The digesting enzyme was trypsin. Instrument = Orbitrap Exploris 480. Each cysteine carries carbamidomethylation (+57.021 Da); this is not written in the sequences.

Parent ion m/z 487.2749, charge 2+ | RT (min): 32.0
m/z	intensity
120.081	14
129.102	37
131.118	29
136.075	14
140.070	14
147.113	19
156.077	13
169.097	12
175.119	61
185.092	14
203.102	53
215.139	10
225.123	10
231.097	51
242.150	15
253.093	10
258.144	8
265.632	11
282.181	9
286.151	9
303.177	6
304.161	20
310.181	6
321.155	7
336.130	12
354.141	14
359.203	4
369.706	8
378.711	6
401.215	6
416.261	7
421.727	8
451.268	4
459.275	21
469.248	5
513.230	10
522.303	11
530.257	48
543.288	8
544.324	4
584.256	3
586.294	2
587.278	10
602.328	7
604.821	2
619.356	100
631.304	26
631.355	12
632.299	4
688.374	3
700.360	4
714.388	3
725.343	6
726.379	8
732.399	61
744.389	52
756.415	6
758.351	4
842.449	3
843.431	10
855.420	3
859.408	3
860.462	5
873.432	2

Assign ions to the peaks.
732.399	y6
175.119	y1
242.150	b2
631.355	y5
225.123	b2-NH3
843.431	y7-NH3
286.151	y2-NH3
421.727	y7-H2O^2
416.261	y3
303.177	y2
860.462	y7
544.324	y4
714.388	y6-H2O
842.449	y7-H2O

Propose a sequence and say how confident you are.
1. LQTSQLQR: 0.99
Probable co-eluting peptide: TELTPEER [z=2] - b2 231.097, y2 304.161, y4 530.257, y5 631.304, y6 744.389, y7 873.432